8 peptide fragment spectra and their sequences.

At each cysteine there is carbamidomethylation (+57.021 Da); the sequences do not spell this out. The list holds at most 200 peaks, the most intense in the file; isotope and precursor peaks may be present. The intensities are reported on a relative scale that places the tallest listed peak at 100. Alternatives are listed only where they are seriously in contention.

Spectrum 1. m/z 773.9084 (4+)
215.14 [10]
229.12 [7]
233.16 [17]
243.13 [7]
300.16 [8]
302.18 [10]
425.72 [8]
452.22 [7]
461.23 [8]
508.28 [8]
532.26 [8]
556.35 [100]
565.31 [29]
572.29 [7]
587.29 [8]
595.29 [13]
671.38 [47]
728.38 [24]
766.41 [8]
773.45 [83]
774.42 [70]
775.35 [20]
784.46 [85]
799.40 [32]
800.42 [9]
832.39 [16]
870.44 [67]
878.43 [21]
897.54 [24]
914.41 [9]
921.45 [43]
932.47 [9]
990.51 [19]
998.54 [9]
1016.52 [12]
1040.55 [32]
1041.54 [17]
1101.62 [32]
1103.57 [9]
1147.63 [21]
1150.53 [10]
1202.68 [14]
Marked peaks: 215.14: int LT, 229.12: int ID, 243.13: int LE, 452.22: b_9-H2O++, 461.23: b_9++, 556.35: y_5, 595.29: b_5, 671.38: y_6, 784.46: y_7, 832.39: b_8-H2O, 897.54: y_8, 921.45: b_9, 1016.52: b_10-H2O, 1101.62: y_10, 1202.68: y_11
Interpretation: ENHLTPGTALCLLEAQAATGFIIDPIQAK
Match probability: 90%
Alternative assignments: none in contention
Bonds covered: 8 of 28
From protein: Epiplakin isoform X1 (eppk1, A0AC58HX54)
Measured neutral mass: 3091.604 Da
Stretches of unproven order: E1-T5, P6-A9, L10-A18, G20-F21, P25-K29

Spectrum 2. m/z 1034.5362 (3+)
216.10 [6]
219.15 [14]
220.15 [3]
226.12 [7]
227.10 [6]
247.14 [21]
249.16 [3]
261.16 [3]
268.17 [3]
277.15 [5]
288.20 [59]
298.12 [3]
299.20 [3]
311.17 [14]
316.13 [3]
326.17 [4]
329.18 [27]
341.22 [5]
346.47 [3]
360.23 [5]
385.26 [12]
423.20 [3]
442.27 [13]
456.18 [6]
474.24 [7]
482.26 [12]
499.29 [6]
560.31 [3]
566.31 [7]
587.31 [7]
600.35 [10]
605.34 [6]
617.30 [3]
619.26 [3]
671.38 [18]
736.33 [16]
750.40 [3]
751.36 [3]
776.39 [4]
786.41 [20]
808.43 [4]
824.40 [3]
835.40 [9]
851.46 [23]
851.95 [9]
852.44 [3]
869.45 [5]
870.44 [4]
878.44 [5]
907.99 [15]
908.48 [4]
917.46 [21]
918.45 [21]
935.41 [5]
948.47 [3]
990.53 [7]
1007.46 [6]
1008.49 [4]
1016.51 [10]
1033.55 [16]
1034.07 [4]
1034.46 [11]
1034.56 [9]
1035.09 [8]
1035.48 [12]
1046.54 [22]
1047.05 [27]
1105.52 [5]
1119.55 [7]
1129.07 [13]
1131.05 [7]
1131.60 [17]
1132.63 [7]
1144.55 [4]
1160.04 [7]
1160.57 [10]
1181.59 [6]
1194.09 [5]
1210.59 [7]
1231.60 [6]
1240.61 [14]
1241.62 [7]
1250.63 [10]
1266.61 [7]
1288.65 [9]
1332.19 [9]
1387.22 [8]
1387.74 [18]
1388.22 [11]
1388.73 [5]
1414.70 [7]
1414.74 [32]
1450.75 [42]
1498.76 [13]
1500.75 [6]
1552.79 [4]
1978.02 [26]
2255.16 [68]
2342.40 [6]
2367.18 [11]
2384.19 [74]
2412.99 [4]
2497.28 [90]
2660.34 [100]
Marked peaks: 216.10: int SQ, 249.16: int LY-CO, 261.16: int FL, 277.15: int LY, 288.20: y_2, 311.17: b_3-H2O, 329.18: b_3, 442.27: b_4, 482.26: y_4-H2O, 566.31: y_9++, 587.31: b_5-H2O, 605.34: b_5, 851.46: y_15++, 907.99: y_16++, 1046.54: y_18++, 1119.55: y_19-NH3++, 1131.60: y_9, 1240.61: y_21-NH3++, 1387.22: y_23++, 1387.74: y_23++ 13C, 1414.74: y_12, 1978.02: y_17, 2255.16: y_19, 2367.18: y_20-NH3, 2384.19: y_20, 2497.28: y_21, 2660.34: y_22
Interpretation: LSQLYLEYNYISSIPADFLSQRPDLR
Match probability: 90%
Alternative assignments: none in contention
Bonds covered: 12 of 25
From protein: Fibromodulin (fmodb, A0AC58GBG6)
Measured neutral mass: 3100.587 Da
Stretches of unproven order: L1-Q3, S12-I14, P15-D17, F18-D24, L25-R26

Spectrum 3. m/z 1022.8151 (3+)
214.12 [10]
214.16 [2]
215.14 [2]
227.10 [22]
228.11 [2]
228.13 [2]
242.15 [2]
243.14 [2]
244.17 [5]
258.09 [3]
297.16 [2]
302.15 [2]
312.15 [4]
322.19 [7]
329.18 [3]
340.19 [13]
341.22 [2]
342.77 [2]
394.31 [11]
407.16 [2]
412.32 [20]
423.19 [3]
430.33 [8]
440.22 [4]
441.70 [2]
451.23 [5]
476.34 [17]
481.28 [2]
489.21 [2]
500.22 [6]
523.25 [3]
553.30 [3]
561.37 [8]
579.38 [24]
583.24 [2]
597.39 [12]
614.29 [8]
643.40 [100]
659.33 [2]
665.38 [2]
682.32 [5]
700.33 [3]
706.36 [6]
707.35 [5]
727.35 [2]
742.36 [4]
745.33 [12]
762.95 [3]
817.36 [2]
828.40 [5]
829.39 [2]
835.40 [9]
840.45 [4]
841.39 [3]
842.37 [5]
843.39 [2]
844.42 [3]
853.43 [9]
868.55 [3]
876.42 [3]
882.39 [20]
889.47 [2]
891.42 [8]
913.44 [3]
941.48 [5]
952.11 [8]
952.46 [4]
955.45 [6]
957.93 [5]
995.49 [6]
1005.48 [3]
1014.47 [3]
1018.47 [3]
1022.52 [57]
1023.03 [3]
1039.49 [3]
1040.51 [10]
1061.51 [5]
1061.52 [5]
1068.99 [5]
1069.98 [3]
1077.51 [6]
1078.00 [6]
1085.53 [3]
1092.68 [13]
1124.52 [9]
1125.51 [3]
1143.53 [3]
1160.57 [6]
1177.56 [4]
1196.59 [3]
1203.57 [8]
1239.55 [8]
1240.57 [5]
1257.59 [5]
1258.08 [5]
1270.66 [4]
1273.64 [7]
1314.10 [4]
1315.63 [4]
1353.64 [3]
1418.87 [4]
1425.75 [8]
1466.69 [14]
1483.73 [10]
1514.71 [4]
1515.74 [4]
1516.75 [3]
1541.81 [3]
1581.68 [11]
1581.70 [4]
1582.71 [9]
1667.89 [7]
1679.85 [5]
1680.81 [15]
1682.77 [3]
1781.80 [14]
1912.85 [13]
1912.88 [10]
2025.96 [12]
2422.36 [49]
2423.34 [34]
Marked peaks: 214.12: b_2, 322.19: y_2, 329.18: int TVQ, 340.19: int PEL, 423.19: b_4-NH3, 440.22: b_4, 441.70: y_6++, 451.23: y_3, 489.21: int CTVQ, 500.22: int PELC, 553.30: b_5, 614.29: y_4, 700.33: int PELCTV, 745.33: y_5, 882.39: y_6, 891.42: y_14++, 913.44: b_8, 995.49: y_7, 1068.99: y_17-NH3++, 1077.51: y_17++, 1124.52: y_8, 1177.56: y_19++, 1239.55: y_9, 1257.59: y_20++, 1314.10: y_21++, 1466.69: y_11, 1581.70: y_12, 1781.80: y_14, 1912.85: y_15, 2025.96: y_16
Interpretation: VNPELCTVQIMTVDNLDELHMYEFR
Match probability: 99%
Alternative assignments: none in contention
Bonds covered: 18 of 24
From protein: Titin isoform X1 (ttn.2, A0AC58GHF7)
Measured neutral mass: 3065.423 Da
Stretches of unproven order: V1-N2, P3-E4, T7-V8, T12-V13, N15-L16, F24-R25

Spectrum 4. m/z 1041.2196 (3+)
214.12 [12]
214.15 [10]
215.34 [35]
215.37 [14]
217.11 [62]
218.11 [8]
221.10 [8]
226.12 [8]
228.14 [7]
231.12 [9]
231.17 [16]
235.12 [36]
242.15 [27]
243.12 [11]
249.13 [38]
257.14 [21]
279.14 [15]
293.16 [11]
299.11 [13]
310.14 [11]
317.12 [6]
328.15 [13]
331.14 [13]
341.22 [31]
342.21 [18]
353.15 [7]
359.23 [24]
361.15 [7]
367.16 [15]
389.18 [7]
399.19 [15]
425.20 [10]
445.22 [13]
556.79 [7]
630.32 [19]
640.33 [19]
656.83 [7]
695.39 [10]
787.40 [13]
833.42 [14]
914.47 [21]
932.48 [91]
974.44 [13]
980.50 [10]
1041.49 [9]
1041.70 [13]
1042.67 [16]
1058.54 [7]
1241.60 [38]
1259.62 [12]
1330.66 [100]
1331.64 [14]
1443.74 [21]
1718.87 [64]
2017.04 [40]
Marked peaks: 214.15: int LQ-CO, 228.14: int VQ, 231.17: y_2, 242.15: int LQ, 310.14: int PTE-H2O, 328.15: int PTE, 341.22: y_3-H2O, 359.23: y_3, 399.19: int PTEA, 445.22: int PSM[Oxidation]L, 640.33: int PTEALQ, 914.47: b_9-H2O, 932.48: b_9, 1241.60: b_12-H2O, 1259.62: b_12, 1330.66: b_13, 1443.74: b_14, 1718.87: b_16, 2017.04: b_19
Interpretation: VPSM[Oxidation]LSTSLPTEALQFLQGYLQAATVQLV
Match probability: 90%
Alternative assignments: none in contention
Bonds covered: 8 of 28
From protein: Exportin-2 (cse1l, Q7SZC2)
Measured neutral mass: 3120.637 Da
Stretches of unproven order: V1-L9, P10-E12, Q15-F16, L17-G19, Y20-V26, L28-V29

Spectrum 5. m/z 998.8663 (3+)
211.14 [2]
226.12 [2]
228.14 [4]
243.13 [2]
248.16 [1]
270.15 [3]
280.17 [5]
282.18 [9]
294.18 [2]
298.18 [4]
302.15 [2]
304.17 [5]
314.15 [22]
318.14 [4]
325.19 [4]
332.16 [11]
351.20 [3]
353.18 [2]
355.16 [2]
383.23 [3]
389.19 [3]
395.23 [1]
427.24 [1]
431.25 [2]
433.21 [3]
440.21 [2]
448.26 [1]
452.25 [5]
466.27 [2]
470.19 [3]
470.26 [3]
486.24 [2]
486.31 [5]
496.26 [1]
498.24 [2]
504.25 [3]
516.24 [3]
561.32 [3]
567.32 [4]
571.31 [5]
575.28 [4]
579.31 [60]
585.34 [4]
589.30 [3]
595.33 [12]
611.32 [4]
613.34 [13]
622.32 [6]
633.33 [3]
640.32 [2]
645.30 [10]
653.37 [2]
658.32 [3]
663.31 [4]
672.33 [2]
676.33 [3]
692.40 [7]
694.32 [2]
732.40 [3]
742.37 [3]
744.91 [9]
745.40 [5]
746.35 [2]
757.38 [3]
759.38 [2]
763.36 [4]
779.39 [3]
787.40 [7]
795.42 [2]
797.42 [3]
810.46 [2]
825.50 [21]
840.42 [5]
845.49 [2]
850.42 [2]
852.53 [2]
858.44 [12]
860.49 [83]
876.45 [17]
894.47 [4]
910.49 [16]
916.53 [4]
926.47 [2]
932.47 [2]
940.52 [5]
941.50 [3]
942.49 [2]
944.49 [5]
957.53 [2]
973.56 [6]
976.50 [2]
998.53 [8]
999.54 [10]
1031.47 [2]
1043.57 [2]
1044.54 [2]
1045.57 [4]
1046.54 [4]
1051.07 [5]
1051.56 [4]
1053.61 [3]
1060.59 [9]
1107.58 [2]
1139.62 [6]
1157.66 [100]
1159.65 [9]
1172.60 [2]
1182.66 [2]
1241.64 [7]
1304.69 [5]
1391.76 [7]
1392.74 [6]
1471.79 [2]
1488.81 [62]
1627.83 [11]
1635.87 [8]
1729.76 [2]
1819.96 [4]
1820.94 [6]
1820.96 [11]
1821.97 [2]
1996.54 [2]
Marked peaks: 211.14: int LP, 248.16: y_2, 270.15: b_3-H2O, 280.17: int SLP-H2O, 282.18: int LPA, 298.18: int SLP, 314.15: int PSF-H2O, 332.16: int PSF, 395.23: y_3, 433.21: int PSFT, 466.27: int PALPS, 516.24: int PSFPS, 579.31: y_5, 613.34: int PALPSF, 663.31: int PSFPSF, 676.33: b_7-H2O, 692.40: y_6, 744.91: y_14++, 763.36: b_8-H2O, 860.49: y_8, 876.45: b_9-H2O, 910.49: y_17++, 973.56: y_9, 1043.57: y_10-NH3, 1044.54: b_11-H2O, 1051.07: y_20++, 1157.66: y_11, 1391.76: y_13, 1471.79: y_14-NH3, 1488.81: y_14, 1635.87: y_15, 1819.96: y_17
Interpretation: TSVTSFASLPALPSFPSFPSLPALPSFTK
Match probability: 90%
Alternative assignments: none in contention
Bonds covered: 12 of 28
From protein: SUN domain-containing protein 1 (sun1b, E7EZV6)
Measured neutral mass: 2993.577 Da
Stretches of unproven order: T1-L9, P10-L12, P13-S14, S17-F18, P19-S20, P22-A23, P25-S26, T28-K29

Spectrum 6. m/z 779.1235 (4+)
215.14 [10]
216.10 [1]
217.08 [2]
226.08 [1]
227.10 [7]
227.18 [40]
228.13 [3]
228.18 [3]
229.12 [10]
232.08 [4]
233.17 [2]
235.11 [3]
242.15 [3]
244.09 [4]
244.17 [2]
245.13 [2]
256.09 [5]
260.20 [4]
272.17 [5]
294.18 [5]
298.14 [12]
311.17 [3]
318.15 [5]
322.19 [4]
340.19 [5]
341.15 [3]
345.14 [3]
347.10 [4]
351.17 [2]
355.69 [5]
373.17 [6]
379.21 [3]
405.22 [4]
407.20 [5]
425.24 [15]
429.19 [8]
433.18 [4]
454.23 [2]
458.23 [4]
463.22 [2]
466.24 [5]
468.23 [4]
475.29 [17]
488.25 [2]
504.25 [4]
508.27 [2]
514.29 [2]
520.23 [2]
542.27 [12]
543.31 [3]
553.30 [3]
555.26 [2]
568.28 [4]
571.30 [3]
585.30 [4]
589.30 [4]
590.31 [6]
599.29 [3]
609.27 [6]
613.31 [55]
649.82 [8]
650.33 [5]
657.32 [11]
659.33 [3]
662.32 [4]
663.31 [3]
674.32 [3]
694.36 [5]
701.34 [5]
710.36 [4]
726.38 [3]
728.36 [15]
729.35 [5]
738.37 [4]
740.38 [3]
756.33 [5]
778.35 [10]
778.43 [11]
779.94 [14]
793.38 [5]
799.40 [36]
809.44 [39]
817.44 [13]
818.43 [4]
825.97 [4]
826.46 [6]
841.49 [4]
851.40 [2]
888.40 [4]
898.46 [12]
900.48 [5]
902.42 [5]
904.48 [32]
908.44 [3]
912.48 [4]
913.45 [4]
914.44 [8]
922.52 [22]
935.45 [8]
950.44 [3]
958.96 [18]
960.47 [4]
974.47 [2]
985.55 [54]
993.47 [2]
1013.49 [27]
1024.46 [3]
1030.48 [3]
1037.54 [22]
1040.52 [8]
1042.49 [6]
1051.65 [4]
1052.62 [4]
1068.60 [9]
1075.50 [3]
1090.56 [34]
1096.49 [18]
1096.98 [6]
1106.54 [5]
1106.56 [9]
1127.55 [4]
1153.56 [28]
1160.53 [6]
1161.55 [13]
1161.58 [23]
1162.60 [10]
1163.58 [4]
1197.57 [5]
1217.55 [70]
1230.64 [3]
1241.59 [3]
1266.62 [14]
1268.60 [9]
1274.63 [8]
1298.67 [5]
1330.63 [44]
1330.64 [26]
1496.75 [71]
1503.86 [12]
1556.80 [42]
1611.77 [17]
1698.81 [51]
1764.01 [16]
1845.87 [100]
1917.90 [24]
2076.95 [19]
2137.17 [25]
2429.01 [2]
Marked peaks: 216.10: int SQ, 228.13: int GGL, 229.12: int LD, 232.08: int CA, 235.11: int FS, 242.15: int QL, 260.20: y_2, 322.19: int HLA, 347.10: int DCA, 355.69: b_6++, 373.17: int GLDS, 379.21: int QHL, 405.22: b_7++, 407.20: int PTHA, 425.24: int PVLD, 429.19: b_3, 475.29: y_4, 542.27: b_4, 590.31: y_5, 599.29: b_10++, 613.31: b_5, 649.82: y_12++, 710.36: b_6, 740.38: y_14-NH3++, 809.44: b_7, 817.44: y_8, 904.48: y_9, 914.44: y_17-H2O++, 922.52: b_8, 950.44: y_18-NH3++, 958.96: y_18++, 1030.48: y_19-NH3++, 1037.54: b_9, 1090.56: y_10, 1096.49: y_20++, 1096.98: b_19-NH3++, 1161.58: y_11, 1197.57: b_10, 1268.60: b_11, 1298.67: y_12, 1496.75: y_14, 1611.77: y_15, 1698.81: y_16, 1845.87: y_17, 2076.95: y_19
Interpretation: YQHLAPVLDCAFSDPTHAWSGGLDSQLK
Match probability: 99%
Alternative assignments: none in contention
Bonds covered: 20 of 27
From protein: Mitotic checkpoint protein BUB3 (bub3, U3JAH9)
Measured neutral mass: 3112.465 Da
Stretches of unproven order: Y1-H3, P15-T16, G21-L23, S25-Q26, L27-K28

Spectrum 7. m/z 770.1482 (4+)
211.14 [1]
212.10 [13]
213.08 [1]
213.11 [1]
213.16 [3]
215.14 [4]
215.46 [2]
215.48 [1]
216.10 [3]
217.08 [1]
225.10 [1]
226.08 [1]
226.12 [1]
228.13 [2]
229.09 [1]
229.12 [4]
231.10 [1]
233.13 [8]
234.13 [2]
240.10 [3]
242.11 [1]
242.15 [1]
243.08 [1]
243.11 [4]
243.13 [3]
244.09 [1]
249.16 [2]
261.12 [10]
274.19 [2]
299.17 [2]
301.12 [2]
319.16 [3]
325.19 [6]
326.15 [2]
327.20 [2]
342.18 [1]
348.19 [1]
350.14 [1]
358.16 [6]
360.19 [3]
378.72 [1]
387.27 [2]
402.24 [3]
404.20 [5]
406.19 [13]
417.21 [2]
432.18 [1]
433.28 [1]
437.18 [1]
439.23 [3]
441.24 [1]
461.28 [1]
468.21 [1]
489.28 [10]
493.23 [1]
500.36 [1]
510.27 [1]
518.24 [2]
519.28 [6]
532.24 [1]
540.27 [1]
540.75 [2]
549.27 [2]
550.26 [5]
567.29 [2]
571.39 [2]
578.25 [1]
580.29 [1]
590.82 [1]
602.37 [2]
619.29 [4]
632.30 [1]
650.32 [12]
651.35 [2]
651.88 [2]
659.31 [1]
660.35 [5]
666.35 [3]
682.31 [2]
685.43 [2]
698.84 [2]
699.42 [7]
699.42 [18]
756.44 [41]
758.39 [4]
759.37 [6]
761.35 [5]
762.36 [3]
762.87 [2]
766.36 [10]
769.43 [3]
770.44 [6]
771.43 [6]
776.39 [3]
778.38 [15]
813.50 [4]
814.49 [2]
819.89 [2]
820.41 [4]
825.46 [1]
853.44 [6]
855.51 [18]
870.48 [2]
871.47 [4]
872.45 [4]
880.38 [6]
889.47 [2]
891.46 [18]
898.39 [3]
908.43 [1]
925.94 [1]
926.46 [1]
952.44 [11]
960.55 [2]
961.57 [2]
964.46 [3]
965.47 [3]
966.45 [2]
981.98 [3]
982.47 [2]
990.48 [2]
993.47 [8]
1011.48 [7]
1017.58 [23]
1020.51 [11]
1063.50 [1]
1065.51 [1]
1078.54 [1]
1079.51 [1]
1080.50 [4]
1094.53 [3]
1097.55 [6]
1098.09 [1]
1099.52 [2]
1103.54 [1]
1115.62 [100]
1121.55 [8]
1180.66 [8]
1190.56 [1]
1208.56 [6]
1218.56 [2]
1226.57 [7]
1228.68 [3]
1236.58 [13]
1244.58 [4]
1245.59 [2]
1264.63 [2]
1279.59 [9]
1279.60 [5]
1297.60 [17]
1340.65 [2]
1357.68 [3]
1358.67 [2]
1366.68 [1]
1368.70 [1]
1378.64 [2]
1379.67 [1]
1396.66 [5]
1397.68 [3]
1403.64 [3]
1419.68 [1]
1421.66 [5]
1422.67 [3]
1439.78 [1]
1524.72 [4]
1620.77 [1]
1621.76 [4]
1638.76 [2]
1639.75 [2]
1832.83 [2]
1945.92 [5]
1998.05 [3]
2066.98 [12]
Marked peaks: 211.14: int LP, 212.10: int NP, 213.11: int NP 13C, 215.14: int EI-CO, 216.10: int QS, 217.08: int SE, 225.10: int HS, 228.13: int VQ, 233.13: int PY-CO, 234.13: int PY-CO 13C, 240.10: b_2-H2O, 243.11: int QN, 243.13: int EI, 261.12: int PY, 299.17: int QAV, 325.19: int PNL, 326.15: int NPN, 342.18: int VQN, 360.19: int PYV, 378.72: y_8++, 402.24: y_4, 417.21: int PYVG, 432.18: b_4, 439.23: int VQNP, 489.28: y_5, 540.75: b_10-H2O++, 602.37: y_6, 682.31: b_6, 698.84: b_13++, 699.42: y_7, 756.44: y_8, 762.87: b_14++, 819.89: b_15++, 855.51: y_9, 880.38: b_8-H2O, 898.39: b_8, 981.98: b_18++, 982.47: b_18++ 13C, 993.47: b_9-H2O, 1011.48: b_9, 1080.50: b_10-H2O, 1103.54: b_20-NH3++, 1115.62: y_11, 1208.56: b_11-H2O, 1226.57: b_11, 1279.59: b_12-H2O, 1297.60: b_12, 1358.67: b_26-NH3++, 1396.66: b_13, 1524.72: b_14, 1620.77: b_15-H2O, 1621.76: b_15-NH3, 1638.76: b_15, 1639.75: b_15 13C, 1832.83: b_17-NH3, 1945.92: b_18-NH3
Interpretation: EQSSIHSEISQAVQNPNLPYVGPISGGLR
Match probability: 99%
Alternative assignments: none in contention
Bonds covered: 16 of 28
From protein: Si:dkey-151j17.4 (lgals4, A0A0R4II06)
Measured neutral mass: 3076.564 Da
Stretches of unproven order: E1-S4, I5-H6, S7-E8, S10-Q11, P16-L18, P19-Y20, G26-R29

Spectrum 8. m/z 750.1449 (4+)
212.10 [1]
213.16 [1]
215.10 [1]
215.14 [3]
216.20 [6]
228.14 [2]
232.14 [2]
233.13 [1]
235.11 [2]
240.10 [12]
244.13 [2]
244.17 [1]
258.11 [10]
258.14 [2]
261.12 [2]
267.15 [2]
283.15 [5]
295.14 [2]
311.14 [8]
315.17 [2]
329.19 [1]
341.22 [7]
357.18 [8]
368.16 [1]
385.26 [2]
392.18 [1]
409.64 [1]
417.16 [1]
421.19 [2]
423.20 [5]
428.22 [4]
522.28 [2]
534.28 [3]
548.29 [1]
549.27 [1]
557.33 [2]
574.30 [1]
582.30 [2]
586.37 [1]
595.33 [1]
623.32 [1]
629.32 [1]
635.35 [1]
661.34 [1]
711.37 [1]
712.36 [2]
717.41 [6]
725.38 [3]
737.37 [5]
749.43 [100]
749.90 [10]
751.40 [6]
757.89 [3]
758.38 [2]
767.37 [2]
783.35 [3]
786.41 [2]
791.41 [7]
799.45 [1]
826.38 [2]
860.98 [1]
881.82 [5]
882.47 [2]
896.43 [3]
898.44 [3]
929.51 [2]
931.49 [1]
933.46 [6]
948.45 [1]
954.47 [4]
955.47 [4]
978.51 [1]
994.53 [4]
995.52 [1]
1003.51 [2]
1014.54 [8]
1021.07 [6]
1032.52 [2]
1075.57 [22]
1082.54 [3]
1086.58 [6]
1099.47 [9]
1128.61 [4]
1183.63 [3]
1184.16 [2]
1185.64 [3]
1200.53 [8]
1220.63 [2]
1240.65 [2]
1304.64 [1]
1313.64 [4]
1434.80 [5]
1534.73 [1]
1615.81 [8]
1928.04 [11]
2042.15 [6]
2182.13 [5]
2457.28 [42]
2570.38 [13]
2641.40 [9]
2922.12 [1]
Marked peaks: 228.14: int GVA, 240.10: b_3-H2O, 244.13: int SGV, 258.11: b_3, 315.17: int SGVA, 329.19: a_4, 341.22: int GVAI, 357.18: b_4, 417.16: int SDDV, 428.22: b_5, 712.36: b_14-H2O++, 1021.07: y_17++, 1185.64: y_20++, 1220.63: y_21-NH3++, 1928.04: y_16, 2457.28: y_21, 2570.38: y_22, 2641.40: y_23
Interpretation: [Acetyl]-ASGVAISDDVIAHYELIRVRLQGTDEK
Match probability: 90%
Alternative assignments: none in contention
Bonds covered: 7 of 26
From protein: Cfl1 protein (cfl1l, Q7ZWD8)
Measured neutral mass: 2996.550 Da
Stretches of unproven order: A1-G3, D8-V10, A12-K27

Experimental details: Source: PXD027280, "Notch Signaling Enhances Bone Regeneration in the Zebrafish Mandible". Species: Danio rerio. Protein cleavage by trypsin. Instrument used: Q Exactive HF. The software merged each recognised isotope cluster into one peak at charge 1.